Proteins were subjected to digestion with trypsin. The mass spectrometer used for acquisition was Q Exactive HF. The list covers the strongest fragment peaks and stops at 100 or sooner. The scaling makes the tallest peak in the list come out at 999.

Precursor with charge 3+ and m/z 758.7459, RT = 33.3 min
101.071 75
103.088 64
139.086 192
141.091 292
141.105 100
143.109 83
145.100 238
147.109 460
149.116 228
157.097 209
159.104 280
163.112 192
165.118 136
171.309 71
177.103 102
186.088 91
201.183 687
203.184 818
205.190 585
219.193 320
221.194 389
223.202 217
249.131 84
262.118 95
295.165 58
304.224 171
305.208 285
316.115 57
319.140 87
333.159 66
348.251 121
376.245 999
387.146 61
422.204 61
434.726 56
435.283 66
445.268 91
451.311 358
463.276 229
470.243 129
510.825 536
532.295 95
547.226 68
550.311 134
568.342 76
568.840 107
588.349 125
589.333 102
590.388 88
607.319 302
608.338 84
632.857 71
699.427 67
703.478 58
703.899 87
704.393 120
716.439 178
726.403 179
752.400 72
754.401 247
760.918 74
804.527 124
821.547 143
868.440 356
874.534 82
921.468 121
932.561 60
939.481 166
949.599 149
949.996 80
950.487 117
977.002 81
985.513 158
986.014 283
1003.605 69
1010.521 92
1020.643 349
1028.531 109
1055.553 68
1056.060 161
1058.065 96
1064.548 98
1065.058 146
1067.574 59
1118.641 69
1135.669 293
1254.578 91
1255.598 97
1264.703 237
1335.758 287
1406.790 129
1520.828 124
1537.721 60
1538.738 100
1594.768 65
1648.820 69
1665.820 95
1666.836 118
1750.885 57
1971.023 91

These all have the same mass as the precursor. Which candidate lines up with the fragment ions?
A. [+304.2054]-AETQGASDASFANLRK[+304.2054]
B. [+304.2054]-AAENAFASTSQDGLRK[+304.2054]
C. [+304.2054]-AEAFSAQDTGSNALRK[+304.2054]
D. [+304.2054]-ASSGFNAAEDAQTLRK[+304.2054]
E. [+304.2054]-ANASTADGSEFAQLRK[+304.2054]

Select D ([+304.2054]-ASSGFNAAEDAQTLRK[+304.2054]). Ion types: b and y; matched: 3 for A, 3 for B, 3 for C, 23 for D and 3 for E.

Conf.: secure, 99%
Identified fragments: immonium Q (101.071), int(AED) (316.115), int(GFN) (319.140), a1 (348.251), b1 (376.245), a2 (435.283), b2-H2O (445.268), y1 (451.311), b2 (463.276), y6++ (510.825), b3-H2O (532.295), b3 (550.311), y7++ (568.342), y7++ iso1 (568.840), b4-H2O (589.333), y2-NH3 (590.388), y8++ (632.857), y3-NH3 (703.478), y10++ (703.899), a5 (726.403), y11-NH3++ (752.400), b5 (754.401), y11++ (760.918), y4-NH3 (804.527), y4 (821.547), b6 (868.440), b7-H2O (921.468), b7 (939.481), y5 (949.599), y15++ (949.996), y6-NH3 (1003.605), b8 (1010.521), y6 (1020.643), y7-NH3 (1118.641), y7 (1135.669), b10 (1254.578), y8 (1264.703), y9 (1335.758), y10 (1406.790), y11 (1520.828), b13-NH3 (1537.721)